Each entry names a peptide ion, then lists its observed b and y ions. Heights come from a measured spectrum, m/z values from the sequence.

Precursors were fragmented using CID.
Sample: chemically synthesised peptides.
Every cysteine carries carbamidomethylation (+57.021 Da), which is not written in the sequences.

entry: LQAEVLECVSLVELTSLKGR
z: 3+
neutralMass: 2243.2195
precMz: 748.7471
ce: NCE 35
ions:
- [242.150, 60, "b2"]
- [313.187, 30, "b3"]
- [442.230, 20, "b4"]
- [541.298, 30, "b5"]
- [601.859, 30, "y11++"]
- [651.393, 50, "y12++"]
- [654.382, 20, "b6"]
- [731.408, 80, "y13++"]
- [795.930, 150, "y14++"]
- [852.472, 280, "y15++"]
- [902.006, 200, "y16++"]
- [903.526, 60, "y8"]
- [943.455, 10, "b8"]
- [966.527, 190, "y17++"]
- [1002.594, 999, "y9"]

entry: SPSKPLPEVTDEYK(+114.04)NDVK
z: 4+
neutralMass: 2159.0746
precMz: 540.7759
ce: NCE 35
ions:
- [185.092, 120, "b2"]
- [200.613, 40, "b4++"]
- [246.181, 519, "y2"]
- [249.140, 10, "b5++"]
- [272.124, 20, "b3"]
- [294.156, 10, "y6+++"]
- [305.682, 90, "b6++"]
- [337.170, 10, "y7+++"]
- [354.208, 100, "b7++"]
- [359.198, 90, "y5++"]
- [361.208, 60, "y3"]
- [375.512, 30, "y8+++"]
- [400.219, 90, "b4"]
- [409.195, 90, "y9+++"]
- [418.729, 210, "b8++"]
- [440.730, 150, "y6++"]
- [442.217, 70, "y10+++"]
- [468.263, 230, "b9++"]
- [475.251, 300, "y4"]
- [485.232, 40, "y11+++"]
- [497.272, 90, "b5"]
- [505.251, 260, "y7++"]
- [517.583, 969, "y12+++"]
- [555.277, 20, "y13+++"]
- [562.765, 80, "y8++"]
- [576.301, 230, "b11++"]
- [587.628, 50, "y14+++"]
- [600.632, 30, "b15+++"]
- [610.356, 539, "b6"]
- [613.288, 200, "y9++"]
- [630.327, 50, "y15+++"]
- [638.974, 769, "b16+++"]
- [640.822, 300, "b12++"]
- [659.337, 999, "y16+++"]
- [662.823, 470, "y10++"]
- [671.997, 40, "b17+++"]
- [691.688, 210, "y17+++"]
- [707.409, 20, "b7"]
- [717.389, 200, "y5"]
- [722.354, 90, "b13++"]
- [727.344, 240, "y11++"]
- [775.870, 250, "y12++"]
- [832.412, 10, "y13++"]
- [836.451, 120, "b8"]
- [843.423, 60, "b14++"]
- [880.452, 220, "y6"]
- [900.444, 30, "b15++"]
- [935.520, 50, "b9"]
- [957.958, 50, "b16++"]
- [1009.495, 20, "y7"]
- [1124.522, 10, "y8"]

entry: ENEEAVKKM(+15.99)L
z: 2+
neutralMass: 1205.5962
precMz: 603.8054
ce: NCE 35
ions:
- [279.137, 300, "y2"]
- [373.135, 100, "b3"]
- [407.232, 300, "y3"]
- [417.741, 200, "y7++"]
- [482.263, 200, "y8++"]
- [535.327, 699, "y4"]
- [538.258, 999, "b9++"]
- [539.284, 799, "y9++"]
- [573.215, 200, "b5"]
- [634.396, 300, "y5"]
- [672.284, 200, "b6"]
- [705.433, 500, "y6"]
- [834.475, 300, "y7"]
- [928.473, 500, "b8"]
- [963.518, 100, "y8"]

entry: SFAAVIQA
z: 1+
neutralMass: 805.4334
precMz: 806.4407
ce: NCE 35
ions:
- [306.145, 50, "b3"]
- [331.198, 80, "y3"]
- [377.182, 100, "b4"]
- [430.266, 60, "y4"]
- [476.250, 679, "b5"]
- [501.303, 40, "y5"]
- [572.340, 80, "y6"]
- [589.334, 999, "b6"]
- [717.393, 649, "b7"]

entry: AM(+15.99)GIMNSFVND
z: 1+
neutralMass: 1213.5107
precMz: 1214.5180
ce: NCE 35
ions:
- [389.185, 29, "b4"]
- [520.226, 15, "b5"]
- [581.257, 29, "y5"]
- [634.269, 176, "b6"]
- [695.299, 147, "y6"]
- [721.301, 191, "b7"]
- [826.340, 309, "y7"]
- [868.369, 426, "b8"]
- [939.424, 191, "y8"]
- [967.438, 999, "b9"]
- [996.445, 279, "y9"]
- [1081.480, 896, "b10"]
- [1143.481, 44, "y10"]

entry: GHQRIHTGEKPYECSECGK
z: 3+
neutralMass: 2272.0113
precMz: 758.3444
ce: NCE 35
ions:
- [323.146, 20, "b3"]
- [364.165, 80, "y3"]
- [365.199, 30, "b6++"]
- [415.723, 40, "b7++"]
- [435.160, 20, "y7++"]
- [444.233, 60, "b8++"]
- [479.247, 50, "b4"]
- [493.208, 30, "y4"]
- [508.755, 310, "b9++"]
- [516.692, 40, "y8++"]
- [565.218, 250, "y9++"]
- [572.802, 739, "b10++"]
- [580.240, 50, "y5"]
- [592.331, 130, "b5"]
- [629.266, 250, "y10++"]
- [693.787, 100, "y11++"]
- [702.860, 80, "b12++"]
- [722.298, 240, "y12++"]
- [729.390, 310, "b6"]
- [740.270, 370, "y6"]
- [767.381, 20, "b13++"]
- [772.821, 60, "y13++"]
- [830.438, 30, "b7"]
- [841.351, 40, "y14++"]
- [847.397, 30, "b14++"]
- [869.313, 140, "y7"]
- [887.459, 40, "b8"]
- [890.913, 30, "b15++"]
- [955.434, 260, "b16++"]
- [975.943, 70, "y16++"]
- [1016.502, 160, "b9"]
- [1032.376, 140, "y8"]
- [1035.449, 90, "b17++"]
- [1039.973, 60, "y17++"]
- [1063.960, 230, "b18++"]
- [1129.429, 999, "y9"]
- [1144.597, 180, "b10"]
- [1257.524, 40, "y10"]
- [1386.566, 30, "y11"]
- [1443.588, 10, "y12"]

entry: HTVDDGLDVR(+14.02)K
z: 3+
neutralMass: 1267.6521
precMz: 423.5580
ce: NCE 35
ions:
- [147.113, 31, "y1"]
- [208.653, 447, "y3++"]
- [227.108, 135, "b4++"]
- [239.114, 156, "b2"]
- [266.166, 156, "y4++"]
- [284.622, 31, "b5++"]
- [313.132, 31, "b6++"]
- [317.230, 83, "y2"]
- [322.708, 104, "y5++"]
- [338.182, 52, "b3"]
- [351.219, 999, "y6++"]
- [369.674, 21, "b7++"]
- [408.732, 926, "y7++"]
- [416.298, 167, "y3"]
- [453.209, 167, "b4"]
- [466.246, 114, "y8++"]
- [476.722, 208, "b9++"]
- [515.780, 385, "y9++"]
- [531.325, 333, "y4"]
- [561.781, 94, "b10++"]
- [566.304, 676, "y10++"]
- [568.236, 281, "b5"]
- [625.258, 167, "b6"]
- [644.409, 52, "y5"]
- [701.430, 52, "y6"]
- [738.342, 21, "b7"]
- [816.457, 31, "y7"]
- [853.369, 83, "b8"]
- [931.484, 21, "y8"]